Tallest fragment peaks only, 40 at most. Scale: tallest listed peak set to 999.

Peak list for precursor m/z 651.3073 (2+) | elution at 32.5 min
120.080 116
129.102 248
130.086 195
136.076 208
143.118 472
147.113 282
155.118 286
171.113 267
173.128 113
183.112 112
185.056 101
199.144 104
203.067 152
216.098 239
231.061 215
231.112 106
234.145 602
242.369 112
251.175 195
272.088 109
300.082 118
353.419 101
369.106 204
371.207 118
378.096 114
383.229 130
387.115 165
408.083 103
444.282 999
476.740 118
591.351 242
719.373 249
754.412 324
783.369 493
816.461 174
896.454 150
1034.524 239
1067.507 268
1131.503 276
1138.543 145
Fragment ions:
m/z 147.113: y(1) +K
m/z 234.145: y(2) +S
m/z 444.282: y(4) +PI
m/z 591.351: y(5) +F
m/z 754.412: y(6) +Y
m/z 1131.503: y(9) +DDM[Oxidation]
m/z 171.113: b(2) +VA
m/z 129.102: y(1)-H2O
m/z 130.086: y(1)-NH3
m/z 1067.507: y(9)-CH4SO
m/z 1138.543: y(10)-CH4SO
m/z 143.118: a(2)
m/z 203.067: int. DD-CO
m/z 231.061: int. DD
m/z 378.096: int. DDM[Oxidation]
m/z 120.080: immonium F
m/z 136.076: immonium Y
ID: VADDM[Oxidation]YFPISK (99%)
Elemental formula: C59H88N12O19S
Mass error: -0.7 ppm
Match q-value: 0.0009
Protein match: Candidate maltose phosphorylase Glycoside hydrolase family 65 (Fjoh_1401, A5FK38)
Position in protein: 547-557
Organism: Flavobacterium johnsoniae
Measured neutral mass: 1300.600 Da
Order taken from the database: V1-A2, D3-M5, P8-I9

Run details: Taxon: Flavobacterium johnsoniae UW101. Sample details: strain: UW101; extract: SDS-PAGE gel bands, trypsin digest. Proteolysis: trypsin. Instrument of acquisition: Orbitrap Fusion Lumos.